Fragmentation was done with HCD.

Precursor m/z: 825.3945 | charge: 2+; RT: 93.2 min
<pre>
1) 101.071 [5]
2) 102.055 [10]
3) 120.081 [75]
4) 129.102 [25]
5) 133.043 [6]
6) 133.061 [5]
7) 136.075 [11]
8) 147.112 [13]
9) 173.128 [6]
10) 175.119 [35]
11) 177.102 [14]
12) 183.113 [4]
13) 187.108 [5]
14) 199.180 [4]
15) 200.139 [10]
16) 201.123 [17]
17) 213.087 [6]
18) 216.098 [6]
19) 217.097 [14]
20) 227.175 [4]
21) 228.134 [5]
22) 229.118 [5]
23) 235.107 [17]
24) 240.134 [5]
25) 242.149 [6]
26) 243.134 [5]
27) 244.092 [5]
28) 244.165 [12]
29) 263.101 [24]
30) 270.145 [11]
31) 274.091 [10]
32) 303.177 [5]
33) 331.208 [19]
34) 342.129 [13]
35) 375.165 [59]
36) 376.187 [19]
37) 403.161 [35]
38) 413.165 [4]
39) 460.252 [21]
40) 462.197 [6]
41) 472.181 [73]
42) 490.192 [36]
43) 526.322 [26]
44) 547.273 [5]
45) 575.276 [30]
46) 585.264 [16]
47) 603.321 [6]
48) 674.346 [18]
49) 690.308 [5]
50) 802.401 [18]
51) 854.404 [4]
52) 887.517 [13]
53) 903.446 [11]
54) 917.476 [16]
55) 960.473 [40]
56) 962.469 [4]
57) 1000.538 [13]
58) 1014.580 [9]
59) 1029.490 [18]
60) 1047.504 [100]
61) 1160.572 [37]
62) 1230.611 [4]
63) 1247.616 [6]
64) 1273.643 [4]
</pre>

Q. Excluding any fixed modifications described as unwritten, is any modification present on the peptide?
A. Yes, modified as follows: cyclisation to pyroglutamate on the N-terminus.

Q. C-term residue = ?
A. Arginine, symbol R.

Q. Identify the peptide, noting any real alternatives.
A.
* (pyro)-QSGFSLSGTQVDEGVR	0.99

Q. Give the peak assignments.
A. 175.119 is y1+ +R, 331.208 is y3+ +GV, 460.252 is y4+ +E, 575.276 is y5+ +D, 674.346 is y6+ +V, 802.401 is y7+ +Q, 903.446 is y8+ +T, 960.473 is y9+ +G, 1047.504 is y10+ +S, 1247.616 is y12+ +SL, 403.161 is b4+, 490.192 is b5+ +S, 690.308 is b7+ +LS, 1029.490 is y10-H2O+, 472.181 is b5-H2O+, 585.264 is b6-H2O+, 375.165 is a4+, 462.197 is a5+, 173.128 is int. SL-CO, 183.113 is int. SL-H2O, 200.139 is int. QV-CO, 201.123 is int. SL, 217.097 is int. FS-H2O, 228.134 is int. QV, 235.107 is int. FS, 101.071 is imm. Q, 102.055 is imm. E, 120.081 is imm. F

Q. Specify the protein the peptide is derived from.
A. Dihydropyrimidinase-related protein 3 (DPYSL3, Q14195), residues 535 to 550.

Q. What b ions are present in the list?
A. b4, b5 and b7.

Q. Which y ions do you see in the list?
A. y1, y3, y4, y5, y6, y7, y8, y9, y10 and y12.

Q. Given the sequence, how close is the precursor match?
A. Using the theoretical m/z of 825.3919, one obtains an error of +3.1 ppm.